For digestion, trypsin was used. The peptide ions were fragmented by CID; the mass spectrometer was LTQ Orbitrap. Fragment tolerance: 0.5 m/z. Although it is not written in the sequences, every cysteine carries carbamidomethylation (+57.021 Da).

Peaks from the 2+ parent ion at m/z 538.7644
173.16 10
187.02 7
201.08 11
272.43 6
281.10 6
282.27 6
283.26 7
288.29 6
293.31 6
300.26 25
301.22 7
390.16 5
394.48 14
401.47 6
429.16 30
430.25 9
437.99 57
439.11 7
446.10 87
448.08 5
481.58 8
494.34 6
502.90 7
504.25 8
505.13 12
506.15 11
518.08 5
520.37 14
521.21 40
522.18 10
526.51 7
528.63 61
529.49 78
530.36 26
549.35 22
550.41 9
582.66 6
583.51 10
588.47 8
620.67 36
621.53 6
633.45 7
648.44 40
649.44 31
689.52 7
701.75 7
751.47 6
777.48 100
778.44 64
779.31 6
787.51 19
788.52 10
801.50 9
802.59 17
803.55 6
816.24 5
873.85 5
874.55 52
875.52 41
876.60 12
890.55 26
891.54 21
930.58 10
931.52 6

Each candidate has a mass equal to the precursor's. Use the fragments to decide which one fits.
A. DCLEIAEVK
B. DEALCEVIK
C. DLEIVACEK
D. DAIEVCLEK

D, which is DAIEVCLEK. Per candidate, the matched b and y ions number 6 for A, 4 for B, 3 for C and 12 for D.

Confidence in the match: strong, 90%
Ion assignments: y4 (549.35) | y5 (648.44) | y6 (777.48) | y7 (890.55) | y7(2+) (446.10) | b2 (187.02) | b3 (300.26) | b4 (429.16) | b7 (801.50) | b8 (930.58) | b3-H2O (282.27) | b3-NH3 (283.26) | b4 13C (430.25) | y4 13C (550.41) | y6 13C (778.44) | b8 13C (931.52)